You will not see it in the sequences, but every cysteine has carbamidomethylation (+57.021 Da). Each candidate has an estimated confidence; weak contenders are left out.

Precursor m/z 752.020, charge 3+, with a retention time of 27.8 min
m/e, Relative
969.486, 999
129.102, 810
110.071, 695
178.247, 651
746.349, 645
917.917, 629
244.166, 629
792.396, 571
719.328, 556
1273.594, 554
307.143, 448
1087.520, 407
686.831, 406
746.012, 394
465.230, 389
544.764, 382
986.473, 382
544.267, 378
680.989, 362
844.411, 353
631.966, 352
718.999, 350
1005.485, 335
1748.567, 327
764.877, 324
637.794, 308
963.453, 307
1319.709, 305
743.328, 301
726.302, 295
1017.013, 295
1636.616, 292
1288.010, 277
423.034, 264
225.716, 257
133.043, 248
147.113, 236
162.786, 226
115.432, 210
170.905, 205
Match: VDESHSAGVVGETGHGVSELCK
Reliability: 90%
Elemental formula: C92H148N28O36S; Monoisotopic mass: 2253.0332 Da; Matched intensity: 58%; Cleavages seen: 11 of 21; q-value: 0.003
Fragment ions: 110.071 (imm. H) | 129.102 (y1-H2O) | 133.043 (imm. C(cam)) | 147.113 (y1) | 307.143 (y2) | 465.230 (y8²⁺) | 544.267 (y10²⁺) | 544.764 (y10²⁺+i) | 686.831 (y13²⁺) | 718.999 (y21³⁺) | 719.328 (y21³⁺+i) | 726.302 (b7) | 746.012 (prec-H2O³⁺) | 746.349 (prec-NH3³⁺) | 764.877 (y15²⁺) | 792.396 (y7) | 917.917 (b19²⁺) | 963.453 (b10-H2O) | 986.473 (y9) | 1087.520 (y10) | 1273.594 (y12)

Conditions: Derived from Prevotella intermedia ATCC 25611 = DSM 20706. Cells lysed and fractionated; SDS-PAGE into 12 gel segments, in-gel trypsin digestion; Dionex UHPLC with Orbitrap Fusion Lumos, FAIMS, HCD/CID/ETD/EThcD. Conditions of this sample: strain: ATCC 25611. The digesting enzyme was trypsin. The experiment used Orbitrap Fusion Lumos as its mass spectrometer.